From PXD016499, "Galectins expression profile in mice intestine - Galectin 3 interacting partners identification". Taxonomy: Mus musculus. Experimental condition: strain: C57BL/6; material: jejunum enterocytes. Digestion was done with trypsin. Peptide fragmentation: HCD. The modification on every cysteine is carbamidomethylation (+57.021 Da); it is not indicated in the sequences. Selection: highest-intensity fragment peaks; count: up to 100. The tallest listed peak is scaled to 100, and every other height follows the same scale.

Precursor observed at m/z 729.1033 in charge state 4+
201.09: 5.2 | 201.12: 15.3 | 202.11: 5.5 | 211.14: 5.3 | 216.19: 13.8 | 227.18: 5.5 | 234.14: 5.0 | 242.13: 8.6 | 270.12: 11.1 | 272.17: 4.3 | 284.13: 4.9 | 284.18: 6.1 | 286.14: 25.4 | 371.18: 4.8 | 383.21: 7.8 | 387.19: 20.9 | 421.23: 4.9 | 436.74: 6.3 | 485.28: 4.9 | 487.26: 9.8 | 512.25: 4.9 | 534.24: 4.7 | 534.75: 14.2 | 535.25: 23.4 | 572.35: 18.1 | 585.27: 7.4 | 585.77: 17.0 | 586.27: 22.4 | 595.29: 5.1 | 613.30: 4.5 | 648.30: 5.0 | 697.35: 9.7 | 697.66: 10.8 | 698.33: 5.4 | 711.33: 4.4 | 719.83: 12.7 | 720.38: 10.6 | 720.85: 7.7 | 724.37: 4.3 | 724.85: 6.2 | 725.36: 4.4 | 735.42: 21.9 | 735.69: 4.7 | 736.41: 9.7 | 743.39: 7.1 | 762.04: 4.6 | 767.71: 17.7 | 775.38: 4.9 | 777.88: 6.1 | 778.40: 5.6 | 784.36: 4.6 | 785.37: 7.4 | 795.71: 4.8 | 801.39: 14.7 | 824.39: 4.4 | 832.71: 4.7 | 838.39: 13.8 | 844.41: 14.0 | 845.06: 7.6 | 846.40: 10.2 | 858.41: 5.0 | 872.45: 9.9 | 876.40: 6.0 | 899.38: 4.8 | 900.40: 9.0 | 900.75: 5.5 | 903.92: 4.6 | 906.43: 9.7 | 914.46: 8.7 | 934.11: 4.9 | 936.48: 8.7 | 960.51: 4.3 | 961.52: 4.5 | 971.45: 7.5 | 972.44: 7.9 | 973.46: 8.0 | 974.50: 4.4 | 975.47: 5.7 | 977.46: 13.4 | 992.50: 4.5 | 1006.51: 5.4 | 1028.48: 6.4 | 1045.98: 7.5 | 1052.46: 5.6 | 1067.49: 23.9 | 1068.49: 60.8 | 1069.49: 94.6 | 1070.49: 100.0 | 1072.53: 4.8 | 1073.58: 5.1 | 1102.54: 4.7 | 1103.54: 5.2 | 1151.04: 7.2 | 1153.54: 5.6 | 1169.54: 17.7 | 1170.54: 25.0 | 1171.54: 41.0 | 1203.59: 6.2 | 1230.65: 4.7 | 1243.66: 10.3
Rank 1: [+26.0157]-LGWETPLHFDHSTYTETHYGQVLR, 70% or something unlisted, 30%
Precursor neutral mass: 2912.384 Da
Identified fragments:
ion	m/z
y5	572.35
y6 +Y	735.42
y7++ +H	436.74
y8++ +T	487.26
y10 +TE	1203.59
y13++ +STY	777.88
y14++ +H	846.40
y15++ +D	903.92
y16++ +F	977.46
y17++ +H	1045.98
y17+++	697.66
y18++ +L	1102.54
y19++ +P	1151.04
y19+++	767.71
y20+++ +T	801.39
y21+++ +E	844.41
b3 +[+26.0157]-LGW	383.21
b4 +E	512.25
b5 +T	613.30
b15++	906.43
b19++	1171.54
y12-H2O++	725.36
b5-H2O	595.29
p-NH3++++	724.85